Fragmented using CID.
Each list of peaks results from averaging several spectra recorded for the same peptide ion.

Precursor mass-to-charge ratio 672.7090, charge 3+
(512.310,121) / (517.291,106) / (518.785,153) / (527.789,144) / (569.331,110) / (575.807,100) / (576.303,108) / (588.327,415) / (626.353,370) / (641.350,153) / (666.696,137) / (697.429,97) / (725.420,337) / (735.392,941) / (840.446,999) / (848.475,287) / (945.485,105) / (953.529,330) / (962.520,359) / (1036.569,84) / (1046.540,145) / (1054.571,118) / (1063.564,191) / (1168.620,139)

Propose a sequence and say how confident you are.
RLEIGGVDLTNLFAQELK
Match confidence: near certain

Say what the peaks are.
b8 840.446, y6 735.392, y5 588.327, b6 626.353, y8 962.520, b7 725.420, b9 953.529, y7 848.475, y9 1063.564, b10-H2O++ 518.785, b12++ 641.350, y9-NH3 1046.540, b10++ 527.789, b11 1168.620, parent-H2O+++ 666.696, b4 512.310, b10 1054.571, b5 569.331, b11-NH3++ 576.303, y4 517.291, y8-NH3 945.485, b11-H2O++ 575.807, a7 697.429, b10-H2O 1036.569

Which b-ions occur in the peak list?
b4, b5, b6, b7, b8, b9, b10, b11 and b12.

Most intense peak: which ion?
Peak at m/z 840.446, assigned b8: the first 8 residues (RLEIGGVD), charge 1+.

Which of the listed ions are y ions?
y4, y5, y6, y7, y8 and y9.

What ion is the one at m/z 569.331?
m/z 569.331, ion b5, the first 5 residues (RLEIG), charge 1+.